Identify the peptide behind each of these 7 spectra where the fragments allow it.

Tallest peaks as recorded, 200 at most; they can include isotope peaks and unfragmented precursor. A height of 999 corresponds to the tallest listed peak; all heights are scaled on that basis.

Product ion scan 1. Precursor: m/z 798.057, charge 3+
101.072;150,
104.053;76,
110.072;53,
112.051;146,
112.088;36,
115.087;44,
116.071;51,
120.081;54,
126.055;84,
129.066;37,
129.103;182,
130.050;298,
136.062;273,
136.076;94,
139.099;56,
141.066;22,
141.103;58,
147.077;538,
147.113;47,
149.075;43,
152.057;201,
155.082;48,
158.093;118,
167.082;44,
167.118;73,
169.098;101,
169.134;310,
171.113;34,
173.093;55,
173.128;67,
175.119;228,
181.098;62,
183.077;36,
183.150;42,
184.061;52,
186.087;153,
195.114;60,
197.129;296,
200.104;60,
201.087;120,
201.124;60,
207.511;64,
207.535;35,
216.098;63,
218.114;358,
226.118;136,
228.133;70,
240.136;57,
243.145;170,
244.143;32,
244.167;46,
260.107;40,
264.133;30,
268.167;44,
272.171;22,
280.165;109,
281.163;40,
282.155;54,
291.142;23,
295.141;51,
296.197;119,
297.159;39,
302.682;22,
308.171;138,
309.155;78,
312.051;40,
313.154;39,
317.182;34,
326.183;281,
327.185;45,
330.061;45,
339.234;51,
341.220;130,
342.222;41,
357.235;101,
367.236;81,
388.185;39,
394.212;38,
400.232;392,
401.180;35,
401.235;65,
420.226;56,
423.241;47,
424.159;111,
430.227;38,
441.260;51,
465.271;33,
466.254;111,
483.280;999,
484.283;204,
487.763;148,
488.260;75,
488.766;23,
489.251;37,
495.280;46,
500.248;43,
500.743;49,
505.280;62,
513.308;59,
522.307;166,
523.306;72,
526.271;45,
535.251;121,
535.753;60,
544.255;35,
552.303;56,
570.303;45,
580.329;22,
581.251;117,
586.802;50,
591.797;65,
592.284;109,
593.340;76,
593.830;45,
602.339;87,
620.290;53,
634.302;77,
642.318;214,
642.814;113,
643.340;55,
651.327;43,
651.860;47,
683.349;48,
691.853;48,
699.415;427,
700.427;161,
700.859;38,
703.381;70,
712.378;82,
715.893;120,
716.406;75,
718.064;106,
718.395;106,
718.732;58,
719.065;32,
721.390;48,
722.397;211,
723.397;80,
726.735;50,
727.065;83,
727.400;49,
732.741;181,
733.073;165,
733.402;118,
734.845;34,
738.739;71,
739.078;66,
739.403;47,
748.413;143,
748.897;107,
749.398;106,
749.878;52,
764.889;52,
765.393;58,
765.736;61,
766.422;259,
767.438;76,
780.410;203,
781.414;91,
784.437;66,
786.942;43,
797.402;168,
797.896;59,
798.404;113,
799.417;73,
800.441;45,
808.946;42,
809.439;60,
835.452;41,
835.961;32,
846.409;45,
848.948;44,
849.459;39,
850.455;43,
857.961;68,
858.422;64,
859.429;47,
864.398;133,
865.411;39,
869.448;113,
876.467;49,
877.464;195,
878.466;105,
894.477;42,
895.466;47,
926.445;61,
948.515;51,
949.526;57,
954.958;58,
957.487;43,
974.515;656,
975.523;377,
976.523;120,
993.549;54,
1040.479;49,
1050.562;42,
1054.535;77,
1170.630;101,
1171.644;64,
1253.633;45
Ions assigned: 175.119 = y(1) +R, 400.232 = y(3) +PQ, 864.398 = y(7), 244.143 = b(2) +SR, 581.251 = b(4) +RT[Phospho], 388.185 = b(6)^2 +PP, 500.743 = b(8)^2 +PQ, 544.255 = b(9)^2 +S, 651.327 = b(11)^2 +LT, 700.859 = b(12)^2 +V, 764.889 = b(13)^2 +Q, 158.093 = y(1)-17, 570.303 = y(5)-98, 766.422 = y(7)-98, 894.477 = y(8)-98, 993.549 = y(9)-98, 808.946 = y(15)-98^2, 483.280 = b(4)-98, 580.329 = b(5)-98, 535.251 = b(9)-18^2, 591.797 = b(10)-18^2, 592.284 = b(10)-17^2, 602.339 = b(11)-98^2, 642.318 = b(11)-18^2, 651.860 = b(12)-98^2, 691.853 = b(12)-18^2, 715.893 = b(13)-98^2, 765.393 = p-98^3, 420.226 = int. PPPQ, 430.227 = int. QSLT, 101.072 = imm. Q, 112.088 = imm. R-17, 401.235 = y(3) 13C, 484.283 = b(4)-98 13C, 535.753 = b(9)-18^2 13C, 642.814 = b(11)-18^2 13C
Peptide: SRRT[Phospho]PPPQSLTVQPVTS[Phospho]PQR
Estimated confidence: 40%
Runners-up: S[Phospho]RRTPPPQSLTVQPVTS[Phospho]PQR, probability 35%; SRRTPPPQSLT[Phospho]VQPVTS[Phospho]PQR, probability 5%

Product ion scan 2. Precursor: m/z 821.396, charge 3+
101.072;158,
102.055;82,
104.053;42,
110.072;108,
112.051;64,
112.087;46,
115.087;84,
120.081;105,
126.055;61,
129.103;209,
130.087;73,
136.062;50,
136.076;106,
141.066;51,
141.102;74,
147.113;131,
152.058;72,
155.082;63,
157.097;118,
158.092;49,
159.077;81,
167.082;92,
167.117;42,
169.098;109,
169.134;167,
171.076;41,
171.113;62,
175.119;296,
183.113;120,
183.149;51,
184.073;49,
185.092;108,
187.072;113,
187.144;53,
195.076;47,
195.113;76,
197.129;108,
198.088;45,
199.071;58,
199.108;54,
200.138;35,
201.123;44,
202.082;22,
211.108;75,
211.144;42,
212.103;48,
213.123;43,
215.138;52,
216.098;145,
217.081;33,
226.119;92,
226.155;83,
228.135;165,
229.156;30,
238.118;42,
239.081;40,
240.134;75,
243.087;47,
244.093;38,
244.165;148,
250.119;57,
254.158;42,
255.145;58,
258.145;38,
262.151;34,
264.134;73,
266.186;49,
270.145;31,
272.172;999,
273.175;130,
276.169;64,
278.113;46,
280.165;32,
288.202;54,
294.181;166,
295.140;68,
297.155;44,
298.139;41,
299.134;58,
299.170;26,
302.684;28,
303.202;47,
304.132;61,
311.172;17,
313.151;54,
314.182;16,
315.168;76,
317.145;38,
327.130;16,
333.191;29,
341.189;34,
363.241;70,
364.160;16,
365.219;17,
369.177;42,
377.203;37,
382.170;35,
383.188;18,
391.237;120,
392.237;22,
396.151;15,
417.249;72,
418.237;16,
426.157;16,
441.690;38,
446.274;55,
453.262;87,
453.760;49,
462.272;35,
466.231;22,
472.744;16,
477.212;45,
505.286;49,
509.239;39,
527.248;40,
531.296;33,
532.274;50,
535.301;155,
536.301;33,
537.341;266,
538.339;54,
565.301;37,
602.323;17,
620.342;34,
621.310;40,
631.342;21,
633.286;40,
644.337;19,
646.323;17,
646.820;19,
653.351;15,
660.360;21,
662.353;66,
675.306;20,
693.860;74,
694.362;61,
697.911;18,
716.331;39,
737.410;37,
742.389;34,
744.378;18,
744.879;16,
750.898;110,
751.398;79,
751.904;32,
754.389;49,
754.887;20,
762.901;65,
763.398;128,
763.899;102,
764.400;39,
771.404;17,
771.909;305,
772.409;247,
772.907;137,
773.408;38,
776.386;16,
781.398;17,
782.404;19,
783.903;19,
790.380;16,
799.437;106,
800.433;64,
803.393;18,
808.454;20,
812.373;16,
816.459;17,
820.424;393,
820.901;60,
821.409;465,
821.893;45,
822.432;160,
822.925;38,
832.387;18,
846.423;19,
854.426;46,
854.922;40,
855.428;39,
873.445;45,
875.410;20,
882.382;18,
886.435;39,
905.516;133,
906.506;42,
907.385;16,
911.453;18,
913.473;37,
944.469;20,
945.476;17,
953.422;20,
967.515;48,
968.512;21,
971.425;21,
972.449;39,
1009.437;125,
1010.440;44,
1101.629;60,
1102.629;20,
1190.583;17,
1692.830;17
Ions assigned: 147.113 = y(1) +K, 303.202 = y(3) +GV, 417.249 = y(4) +N, 532.274 = y(5) +D, 631.342 = y(6) +V, 799.437 = y(8) +PA, 913.473 = y(9) +N, 228.135 = b(2) +LN, 315.168 = b(3) +S, 832.387 = b(15)^2, 129.103 = y(1)-18, 130.087 = y(1)-17, 229.156 = y(2)-17, 782.404 = y(8)-17, 1190.583 = y(12)-98, 646.323 = y(13)-98^2, 776.386 = y(15)-98^2, 854.426 = y(17)-98^2, 211.108 = b(2)-17, 297.155 = b(3)-18, 298.139 = b(3)-17, 527.248 = b(5)-17, 200.138 = a(2), 101.072 = imm. Q, 104.053 = imm. M, 110.072 = imm. H, 646.820 = y(13)-98^2 13C, 800.433 = y(8) 13C, 854.922 = y(17)-98^2 13C, 855.428 = y(17)-98^2 13C2
Peptide: LNSQTIGVM[Oxidation]ITAS[Phospho]HNPAVDNGVK
Estimated confidence: 60%
Runners-up: LNSQTIGVM[Oxidation]IT[Phospho]ASHNPAVDNGVK, probability 30%

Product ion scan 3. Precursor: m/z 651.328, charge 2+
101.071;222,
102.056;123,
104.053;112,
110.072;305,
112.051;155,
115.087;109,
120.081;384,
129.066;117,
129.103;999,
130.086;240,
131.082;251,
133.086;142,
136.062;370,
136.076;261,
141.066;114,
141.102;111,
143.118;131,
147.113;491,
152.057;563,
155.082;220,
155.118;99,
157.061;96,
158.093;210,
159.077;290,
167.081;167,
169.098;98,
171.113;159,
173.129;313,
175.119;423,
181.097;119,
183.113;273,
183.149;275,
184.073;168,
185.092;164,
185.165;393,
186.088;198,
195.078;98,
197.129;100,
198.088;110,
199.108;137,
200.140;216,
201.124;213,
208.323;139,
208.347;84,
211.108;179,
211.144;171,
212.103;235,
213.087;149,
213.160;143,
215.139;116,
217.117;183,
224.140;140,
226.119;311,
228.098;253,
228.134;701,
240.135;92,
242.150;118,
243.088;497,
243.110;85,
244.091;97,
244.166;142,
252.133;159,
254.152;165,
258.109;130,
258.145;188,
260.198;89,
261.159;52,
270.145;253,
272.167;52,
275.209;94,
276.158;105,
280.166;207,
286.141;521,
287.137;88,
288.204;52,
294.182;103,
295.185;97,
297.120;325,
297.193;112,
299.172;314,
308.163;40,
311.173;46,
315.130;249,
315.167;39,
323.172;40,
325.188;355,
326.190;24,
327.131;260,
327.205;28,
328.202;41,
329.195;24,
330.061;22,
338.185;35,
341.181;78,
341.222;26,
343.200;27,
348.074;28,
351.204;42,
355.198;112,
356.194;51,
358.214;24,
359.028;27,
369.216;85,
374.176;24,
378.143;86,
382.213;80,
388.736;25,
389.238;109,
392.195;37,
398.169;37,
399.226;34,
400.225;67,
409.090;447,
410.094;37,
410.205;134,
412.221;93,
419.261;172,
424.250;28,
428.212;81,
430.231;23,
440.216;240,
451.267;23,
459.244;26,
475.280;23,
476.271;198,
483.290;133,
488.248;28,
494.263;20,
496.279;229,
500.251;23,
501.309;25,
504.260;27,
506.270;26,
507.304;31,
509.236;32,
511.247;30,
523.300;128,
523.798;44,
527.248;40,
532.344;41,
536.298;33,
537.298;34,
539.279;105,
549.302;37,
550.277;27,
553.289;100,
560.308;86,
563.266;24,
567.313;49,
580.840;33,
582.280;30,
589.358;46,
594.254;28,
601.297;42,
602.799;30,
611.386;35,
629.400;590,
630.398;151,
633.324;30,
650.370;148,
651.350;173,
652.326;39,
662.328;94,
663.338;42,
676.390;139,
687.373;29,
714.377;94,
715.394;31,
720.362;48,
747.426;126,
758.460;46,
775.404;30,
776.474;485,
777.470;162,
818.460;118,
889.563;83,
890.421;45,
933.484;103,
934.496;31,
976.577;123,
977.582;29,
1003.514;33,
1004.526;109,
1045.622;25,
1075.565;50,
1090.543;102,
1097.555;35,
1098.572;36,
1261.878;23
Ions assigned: 147.113 = y(1) +K, 275.209 = y(2) +K, 419.261 = y(4) +GS, 532.344 = y(5) +L, 629.400 = y(6) +P, 776.474 = y(7) +F, 388.736 = y(7)^2, 889.563 = y(8) +I, 976.577 = y(9) +S, 159.077 = b(2) +SA, 129.103 = y(1)-18, 130.086 = y(1)-17, 611.386 = y(6)-18, 758.460 = y(7)-18, 141.066 = b(2)-18, 228.098 = b(3)-98, 315.130 = b(4)-98, 428.212 = b(5)-98, 131.082 = a(2), 120.081 = imm. F, 630.398 = y(6) 13C, 977.582 = y(9) 13C
Peptide: SAS[Phospho]SIFPLGSKK
Estimated confidence: 85%
Runners-up: SASS[Phospho]IFPLGSKK, probability 10%
PTMs: phosphorylation on S3
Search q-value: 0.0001
Residues the ladder does not order: S1-A2, G9-S10

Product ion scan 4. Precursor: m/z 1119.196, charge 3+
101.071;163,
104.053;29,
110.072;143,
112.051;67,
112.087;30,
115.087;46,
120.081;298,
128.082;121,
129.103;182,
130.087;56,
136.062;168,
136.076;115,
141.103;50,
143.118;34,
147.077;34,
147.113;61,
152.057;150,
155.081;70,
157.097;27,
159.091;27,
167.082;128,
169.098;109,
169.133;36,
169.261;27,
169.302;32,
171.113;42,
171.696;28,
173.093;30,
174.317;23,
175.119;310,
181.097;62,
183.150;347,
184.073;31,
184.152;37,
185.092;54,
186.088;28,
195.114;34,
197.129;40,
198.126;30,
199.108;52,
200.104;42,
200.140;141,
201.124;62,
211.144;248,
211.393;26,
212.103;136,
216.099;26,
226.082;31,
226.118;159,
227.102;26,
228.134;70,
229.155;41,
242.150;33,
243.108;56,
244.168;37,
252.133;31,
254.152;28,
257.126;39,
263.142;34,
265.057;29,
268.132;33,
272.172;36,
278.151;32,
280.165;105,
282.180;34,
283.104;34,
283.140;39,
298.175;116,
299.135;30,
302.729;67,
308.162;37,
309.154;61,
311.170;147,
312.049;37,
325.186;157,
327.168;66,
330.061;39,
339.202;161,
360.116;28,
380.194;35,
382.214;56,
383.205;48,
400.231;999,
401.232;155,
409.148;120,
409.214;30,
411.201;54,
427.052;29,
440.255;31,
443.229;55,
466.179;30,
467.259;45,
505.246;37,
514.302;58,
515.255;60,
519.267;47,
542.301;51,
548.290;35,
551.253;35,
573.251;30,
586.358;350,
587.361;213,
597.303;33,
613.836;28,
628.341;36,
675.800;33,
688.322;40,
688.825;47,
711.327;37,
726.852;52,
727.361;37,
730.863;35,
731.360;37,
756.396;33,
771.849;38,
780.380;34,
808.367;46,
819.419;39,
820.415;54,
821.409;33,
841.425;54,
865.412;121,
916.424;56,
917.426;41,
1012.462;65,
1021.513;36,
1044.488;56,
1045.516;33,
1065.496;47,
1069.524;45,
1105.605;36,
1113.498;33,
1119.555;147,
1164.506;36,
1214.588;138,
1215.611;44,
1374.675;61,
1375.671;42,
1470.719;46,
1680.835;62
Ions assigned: 175.119 = y(1) +R, 400.231 = y(3) +PQ, 515.255 = y(4) +D, 628.341 = y(5) +L, 756.396 = y(6) +Q, 916.424 = y(7) +C[Carbamidomethyl], 1044.488 = y(8) +Q, 1214.588 = y(10) +GL, 1470.719 = y(12) +QQ, 1680.835 = y(14) +PI, 155.081 = b(2) +GP, 254.152 = b(3) +V, 325.186 = b(4) +A, 382.214 = b(5) +G, 519.267 = b(6) +H, 865.412 = b(9) +MSQ, 1012.462 = b(10) +F, 1113.498 = b(11) +T, 383.205 = y(3)-17, 726.852 = y(12)-18^2, 228.134 = int. VAG, 282.180 = int. LAP, 339.202 = int. PIQ, 467.259 = int. PIQQ, 101.071 = imm. Q, 104.053 = imm. M, 110.072 = imm. H, 112.087 = imm. R-17, 120.081 = imm. F, 401.232 = y(3) 13C, 917.426 = y(7) 13C
Peptide: GPVAGHMSQFTS[Phospho]PNLAPIQQGLQC[Carbamidomethyl]QLDPQR
Estimated confidence: 80%
Runners-up: GPVAGHMSQFT[Phospho]SPNLAPIQQGLQC[Carbamidomethyl]QLDPQR, probability 15%

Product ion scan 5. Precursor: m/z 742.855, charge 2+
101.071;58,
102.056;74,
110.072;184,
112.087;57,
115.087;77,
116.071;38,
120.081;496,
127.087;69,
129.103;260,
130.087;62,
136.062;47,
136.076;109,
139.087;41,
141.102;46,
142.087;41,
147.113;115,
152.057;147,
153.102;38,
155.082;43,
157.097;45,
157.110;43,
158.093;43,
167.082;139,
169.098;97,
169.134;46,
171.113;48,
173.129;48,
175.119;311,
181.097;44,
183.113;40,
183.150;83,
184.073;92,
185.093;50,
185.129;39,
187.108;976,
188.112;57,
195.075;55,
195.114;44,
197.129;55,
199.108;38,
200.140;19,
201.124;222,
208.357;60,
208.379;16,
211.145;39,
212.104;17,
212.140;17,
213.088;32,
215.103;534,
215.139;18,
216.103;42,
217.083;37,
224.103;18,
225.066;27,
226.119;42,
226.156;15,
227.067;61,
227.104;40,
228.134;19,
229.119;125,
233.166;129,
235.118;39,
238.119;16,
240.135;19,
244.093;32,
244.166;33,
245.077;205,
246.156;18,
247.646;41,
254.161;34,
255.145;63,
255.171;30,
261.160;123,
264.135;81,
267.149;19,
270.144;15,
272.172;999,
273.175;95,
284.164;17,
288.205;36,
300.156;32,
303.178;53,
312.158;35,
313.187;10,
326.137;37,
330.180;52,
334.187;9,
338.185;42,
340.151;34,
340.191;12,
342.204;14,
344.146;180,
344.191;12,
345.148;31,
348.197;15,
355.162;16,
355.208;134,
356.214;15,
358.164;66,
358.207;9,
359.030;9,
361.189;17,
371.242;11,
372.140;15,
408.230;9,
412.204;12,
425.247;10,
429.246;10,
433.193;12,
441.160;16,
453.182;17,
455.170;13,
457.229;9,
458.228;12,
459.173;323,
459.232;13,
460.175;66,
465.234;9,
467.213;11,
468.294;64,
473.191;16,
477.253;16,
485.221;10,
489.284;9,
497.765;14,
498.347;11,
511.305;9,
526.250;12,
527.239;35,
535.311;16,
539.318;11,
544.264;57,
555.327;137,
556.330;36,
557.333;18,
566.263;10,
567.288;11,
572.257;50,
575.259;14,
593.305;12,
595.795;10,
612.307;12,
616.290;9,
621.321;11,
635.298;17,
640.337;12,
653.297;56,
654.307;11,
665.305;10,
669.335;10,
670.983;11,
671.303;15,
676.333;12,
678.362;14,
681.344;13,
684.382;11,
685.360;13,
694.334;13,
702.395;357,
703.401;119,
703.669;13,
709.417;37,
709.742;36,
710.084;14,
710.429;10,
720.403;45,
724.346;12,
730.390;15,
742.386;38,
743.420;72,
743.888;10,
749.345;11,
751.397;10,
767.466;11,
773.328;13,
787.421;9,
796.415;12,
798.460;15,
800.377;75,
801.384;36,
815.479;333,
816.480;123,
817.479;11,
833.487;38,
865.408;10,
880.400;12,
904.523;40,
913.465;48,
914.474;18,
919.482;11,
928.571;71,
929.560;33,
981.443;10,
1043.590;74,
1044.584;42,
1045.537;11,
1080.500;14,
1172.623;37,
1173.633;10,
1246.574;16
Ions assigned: 175.119 = y(1) +R, 272.172 = y(2) +P, 453.182 = y(3) +T[Phospho], 653.297 = y(5) +SL, 800.377 = y(6) +F, 457.229 = y(7)^2 +I, 215.103 = b(2) +DV, 344.146 = b(3) +E, 459.173 = b(4) +D, 572.257 = b(5) +I, 157.110 = y(1)-18, 158.093 = y(1)-17, 254.161 = y(2)-18, 255.145 = y(2)-17, 355.208 = y(3)-98, 468.294 = y(4)-98, 555.327 = y(5)-98, 635.298 = y(5)-18, 702.395 = y(6)-98, 815.479 = y(7)-98, 928.571 = y(8)-98, 1043.590 = y(9)-98, 1172.623 = y(10)-98, 676.333 = y(11)-18^2, 326.137 = b(3)-18, 441.160 = b(4)-18, 187.108 = a(2), 544.264 = a(5), 173.129 = int. SL-28, 183.113 = int. SL-18, 201.124 = int. SL, 217.083 = int. ED-28, 227.067 = int. ED-18, 229.119 = int. VE, 233.166 = int. IF-28, 245.077 = int. ED, 261.160 = int. IF, 340.151 = int. EDI-18, 342.204 = int. DII, 358.164 = int. EDI, 102.056 = imm. E, 112.087 = imm. R-17, 120.081 = imm. F, 188.112 = a(2) 13C, 273.175 = y(2) 13C, 345.148 = b(3) 13C, 356.214 = y(3)-98 13C, 460.175 = b(4) 13C, 556.330 = y(5)-98 13C, 557.333 = y(5)-98 13C2, 703.401 = y(6)-98 13C, 801.384 = y(6) 13C, 816.480 = y(7)-98 13C, 817.479 = y(7)-98 13C2, 1044.584 = y(9)-98 13C, 1173.633 = y(10)-98 13C
Peptide: DVEDIIFSLT[Phospho]PR
Estimated confidence: 98%
PTMs: phosphorylation on T10
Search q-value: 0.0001
Residues the ladder does not order: D1-V2, S8-L9

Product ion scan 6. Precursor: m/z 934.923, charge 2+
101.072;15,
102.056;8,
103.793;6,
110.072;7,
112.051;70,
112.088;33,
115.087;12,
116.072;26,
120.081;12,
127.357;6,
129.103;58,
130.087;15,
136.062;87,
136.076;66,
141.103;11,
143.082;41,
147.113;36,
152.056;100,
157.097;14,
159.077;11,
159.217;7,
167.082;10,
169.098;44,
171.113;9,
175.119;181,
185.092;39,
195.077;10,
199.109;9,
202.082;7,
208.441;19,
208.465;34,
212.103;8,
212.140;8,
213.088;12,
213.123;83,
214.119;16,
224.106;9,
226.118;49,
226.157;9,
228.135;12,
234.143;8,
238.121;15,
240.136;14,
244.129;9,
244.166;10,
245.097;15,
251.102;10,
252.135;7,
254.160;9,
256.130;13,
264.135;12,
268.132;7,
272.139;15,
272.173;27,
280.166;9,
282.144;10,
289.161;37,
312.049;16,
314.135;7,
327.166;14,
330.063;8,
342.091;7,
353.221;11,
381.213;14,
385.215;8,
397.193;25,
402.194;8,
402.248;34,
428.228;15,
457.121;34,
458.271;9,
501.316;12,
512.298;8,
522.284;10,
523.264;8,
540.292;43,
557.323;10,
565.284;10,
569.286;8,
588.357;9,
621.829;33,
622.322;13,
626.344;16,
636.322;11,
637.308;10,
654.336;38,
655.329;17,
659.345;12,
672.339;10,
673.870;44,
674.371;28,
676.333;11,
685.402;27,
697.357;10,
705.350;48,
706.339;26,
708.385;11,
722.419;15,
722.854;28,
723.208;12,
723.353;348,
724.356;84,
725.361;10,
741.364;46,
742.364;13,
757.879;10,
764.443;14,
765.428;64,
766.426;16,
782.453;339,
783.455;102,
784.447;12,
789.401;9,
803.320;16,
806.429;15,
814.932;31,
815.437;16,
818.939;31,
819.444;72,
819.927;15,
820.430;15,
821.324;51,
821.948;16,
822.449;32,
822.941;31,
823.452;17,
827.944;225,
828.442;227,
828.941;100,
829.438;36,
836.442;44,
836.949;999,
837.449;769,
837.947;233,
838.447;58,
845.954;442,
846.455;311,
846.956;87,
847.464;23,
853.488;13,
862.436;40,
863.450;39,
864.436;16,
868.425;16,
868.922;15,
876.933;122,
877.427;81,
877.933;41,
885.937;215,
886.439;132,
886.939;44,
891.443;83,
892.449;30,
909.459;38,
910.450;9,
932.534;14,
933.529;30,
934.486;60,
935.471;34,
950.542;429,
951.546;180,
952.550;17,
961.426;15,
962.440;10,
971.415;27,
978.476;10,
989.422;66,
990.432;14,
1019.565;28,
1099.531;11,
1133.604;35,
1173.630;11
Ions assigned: 175.119 = y(1) +R, 289.161 = y(2) +N, 402.248 = y(3) +L, 501.316 = y(4) +V, 588.357 = y(5) +S, 685.402 = y(6) +P, 782.453 = y(7) +P, 853.488 = y(8) +A, 950.542 = y(9) +P, 722.854 = y(13)^2, 159.077 = b(2) +GT, 272.139 = y(2)-17, 385.215 = y(3)-17, 764.443 = y(7)-18, 765.428 = y(7)-17, 932.534 = y(9)-18, 1019.565 = y(10)-98, 1099.531 = y(10)-18, 1133.604 = y(11)-98, 673.870 = y(13)-98^2, 240.136 = b(3)-18, 327.166 = b(4)-98, 540.292 = b(6)-98, 654.336 = b(7)-98, 821.324 = b(8)-98, 989.422 = b(10)-98, 885.937 = p-98^2, 264.135 = int. PPS-18, 282.144 = int. PPS, 381.213 = int. PPSV, 112.088 = imm. R-17, 674.371 = y(13)-98^2 13C, 766.426 = y(7)-17 13C, 783.455 = y(7) 13C, 886.439 = p-98^2 13C, 886.939 = p-98^2 13C2, 951.546 = y(9) 13C, 952.550 = y(9) 13C2, 990.432 = b(10)-98 13C
Peptide: GTVS[Phospho]GRNS[Phospho]PAPPSVLNR
Estimated confidence: 90%
Runners-up: GT[Phospho]VSGRNS[Phospho]PAPPSVLNR, probability 10%
PTMs: phosphorylation on S4 and phosphorylation on S8
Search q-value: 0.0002
Residues the ladder does not order: G1-T2, V3-S4, G5-S8

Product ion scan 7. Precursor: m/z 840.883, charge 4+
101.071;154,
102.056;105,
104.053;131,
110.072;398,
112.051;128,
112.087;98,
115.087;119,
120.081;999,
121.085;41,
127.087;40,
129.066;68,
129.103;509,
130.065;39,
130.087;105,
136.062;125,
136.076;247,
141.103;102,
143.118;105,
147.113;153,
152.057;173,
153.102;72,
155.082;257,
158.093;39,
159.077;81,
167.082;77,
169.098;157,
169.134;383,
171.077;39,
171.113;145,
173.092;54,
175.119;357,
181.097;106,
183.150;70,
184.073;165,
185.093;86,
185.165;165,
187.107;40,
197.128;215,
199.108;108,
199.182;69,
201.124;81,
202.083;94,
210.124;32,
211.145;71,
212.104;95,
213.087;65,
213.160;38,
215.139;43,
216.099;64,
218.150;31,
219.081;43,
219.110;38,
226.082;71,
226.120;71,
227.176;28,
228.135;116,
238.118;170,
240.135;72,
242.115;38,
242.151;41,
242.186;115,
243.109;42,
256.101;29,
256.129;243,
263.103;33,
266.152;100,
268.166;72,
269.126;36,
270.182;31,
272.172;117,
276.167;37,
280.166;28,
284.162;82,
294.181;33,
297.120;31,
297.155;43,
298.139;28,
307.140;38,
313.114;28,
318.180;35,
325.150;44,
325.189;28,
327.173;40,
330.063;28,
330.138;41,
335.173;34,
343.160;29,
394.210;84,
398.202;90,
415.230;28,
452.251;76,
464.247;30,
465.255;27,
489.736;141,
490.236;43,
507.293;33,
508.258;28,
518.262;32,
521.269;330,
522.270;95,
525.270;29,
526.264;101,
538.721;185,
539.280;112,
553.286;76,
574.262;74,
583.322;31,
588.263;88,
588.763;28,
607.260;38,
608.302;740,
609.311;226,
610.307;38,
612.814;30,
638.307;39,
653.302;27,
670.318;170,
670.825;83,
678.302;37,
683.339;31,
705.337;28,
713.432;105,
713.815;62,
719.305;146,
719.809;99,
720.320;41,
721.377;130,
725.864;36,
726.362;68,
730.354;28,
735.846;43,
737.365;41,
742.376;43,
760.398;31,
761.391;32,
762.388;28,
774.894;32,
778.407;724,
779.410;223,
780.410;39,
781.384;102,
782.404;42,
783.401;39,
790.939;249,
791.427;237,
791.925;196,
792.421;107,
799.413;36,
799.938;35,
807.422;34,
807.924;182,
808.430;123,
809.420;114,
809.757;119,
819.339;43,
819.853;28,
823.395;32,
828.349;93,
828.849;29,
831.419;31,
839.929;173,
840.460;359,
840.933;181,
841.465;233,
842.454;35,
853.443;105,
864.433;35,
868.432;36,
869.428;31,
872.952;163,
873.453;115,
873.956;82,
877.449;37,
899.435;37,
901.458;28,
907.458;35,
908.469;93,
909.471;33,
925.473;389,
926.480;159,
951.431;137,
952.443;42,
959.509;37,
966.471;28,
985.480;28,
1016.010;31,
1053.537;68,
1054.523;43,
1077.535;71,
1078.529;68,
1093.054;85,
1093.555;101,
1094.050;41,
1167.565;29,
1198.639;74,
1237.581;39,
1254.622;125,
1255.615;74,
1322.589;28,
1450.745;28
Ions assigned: 175.119 = y(1) +R, 276.167 = y(2) +T, 464.247 = y(4) +ST, 521.269 = y(5) +G, 608.302 = y(6) +S, 721.377 = y(7) +I, 778.407 = y(8) +G, 925.473 = y(9) +F, 1053.537 = y(10) +Q, 1167.565 = y(11) +N, 1254.622 = y(12) +S, 1450.745 = y(14) +PV, 725.864 = y(14)^2, 853.443 = y(17)^2 +PGT, 242.186 = b(2) +KL, 508.258 = b(4) +S[Phospho]V, 538.721 = b(9)^2, 588.263 = b(10)^2 +V, 1322.589 = b(11) +F, 719.305 = b(12)^2 +D, 828.349 = b(14)^2 +MS, 158.093 = y(1)-17, 760.398 = y(8)-18, 761.391 = y(8)-17, 907.458 = y(9)-18, 518.262 = y(10)-18^2, 1237.581 = y(12)-17, 489.736 = b(9)-98^2, 1077.535 = b(10)-98, 539.280 = b(10)-98^2, 612.814 = b(11)-98^2, 670.318 = b(12)-98^2, 735.846 = b(13)-98^2, 819.339 = b(14)-18^2, 238.118 = int. PGT-18, 242.115 = int. SPG, 256.129 = int. PGT, 266.152 = int. PVS-18, 284.162 = int. PVS, 318.180 = int. FGI, 343.160 = int. SPGT, 398.202 = int. PVSN, 452.251 = int. PGTPV, 526.264 = int. PVSNQ, 101.071 = imm. Q, 104.053 = imm. M, 110.072 = imm. H, 112.087 = imm. R-17, 120.081 = imm. F, 121.085 = imm. F 13C, 490.236 = b(9)-98^2 13C, 522.270 = y(5) 13C, 588.763 = b(10)^2 13C, 609.311 = y(6) 13C, 670.825 = b(12)-98^2 13C, 719.809 = b(12)^2 13C, 762.388 = y(8)-17 13C, 779.410 = y(8) 13C, 780.410 = y(8) 13C2, 828.849 = b(14)^2 13C, 926.480 = y(9) 13C, 1078.529 = b(10)-98 13C, 1255.615 = y(12) 13C
Peptide: KLS[Phospho]VSHNDDVFDMSPGTPVSNQFGISGSTTR
Estimated confidence: 50%
Runners-up: KLSVS[Phospho]HNDDVFDMSPGTPVSNQFGISGSTTR, probability 40%

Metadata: The sample was obtained from Neurospora crassa. The protein sample was treated with trypsin for digestion. Instrument: Q Exactive.